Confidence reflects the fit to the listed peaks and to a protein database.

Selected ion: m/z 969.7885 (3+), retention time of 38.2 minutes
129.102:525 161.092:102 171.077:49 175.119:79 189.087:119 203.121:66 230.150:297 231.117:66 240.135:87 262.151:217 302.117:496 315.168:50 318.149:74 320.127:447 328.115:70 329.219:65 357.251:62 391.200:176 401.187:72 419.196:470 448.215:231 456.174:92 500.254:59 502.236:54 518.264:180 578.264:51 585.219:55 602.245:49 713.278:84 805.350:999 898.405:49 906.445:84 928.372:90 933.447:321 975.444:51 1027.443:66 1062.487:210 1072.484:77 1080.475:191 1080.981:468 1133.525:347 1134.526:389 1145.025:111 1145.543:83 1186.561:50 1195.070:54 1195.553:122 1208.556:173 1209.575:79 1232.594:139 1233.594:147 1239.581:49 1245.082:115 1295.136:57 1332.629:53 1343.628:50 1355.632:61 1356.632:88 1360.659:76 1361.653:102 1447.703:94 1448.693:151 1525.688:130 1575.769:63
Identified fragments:
805.350 → y7
302.117 → b3-H2O
419.196 → b4
1080.981 → y19++
320.127 → b3
1134.526 → y10 isotope
1133.525 → y10
933.447 → y8
230.150 → internal TK
448.215 → y4
262.151 → y2
1062.487 → y9
518.264 → b5
391.200 → a4
1233.594 → y11 isotope
1232.594 → y11
1195.553 → y21++
189.087 → b2
1245.082 → y22++
1145.025 → y20++
161.092 → a2
1361.653 → y12 isotope
175.119 → y1
1360.659 → y12
318.149 → internal SMV
401.187 → b4-H2O
328.115 → internal PDD
231.117 → internal MV
203.121 → internal MV-CO
329.219 → internal VTK
500.254 → b5-H2O
1343.628 → y12-NH3
315.168 → internal SQV
171.077 → b2-H2O
Match: TSMVVTKPDDQ[Deamidated]EQSQVAEKPMEGESR, 30% or TSMVVTKPDDQEQSQVAEKPMEGESR at M+1, 30% or TSMVVTKPDDQEQ[Deamidated]SQVAEKPMEGESR, 15% or TSMVVTKPDDQEQSQ[Deamidated]VAEKPMEGESR, 10%
Protein: Inter-alpha-trypsin inhibitor heavy chain H4 (ITIH4, Q14624) | Precursor neutral mass: 2906.344 Da

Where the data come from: Source species: Homo sapiens. Experimental condition: clinical group: histologically normal; time: adult; material: frontal cortex; extract: basic reversed-phase peptide fractionation; method: basic reversed-phase fractionation, LTQ Orbitrap Elite; fraction: 16. Fragmentation type: HCD.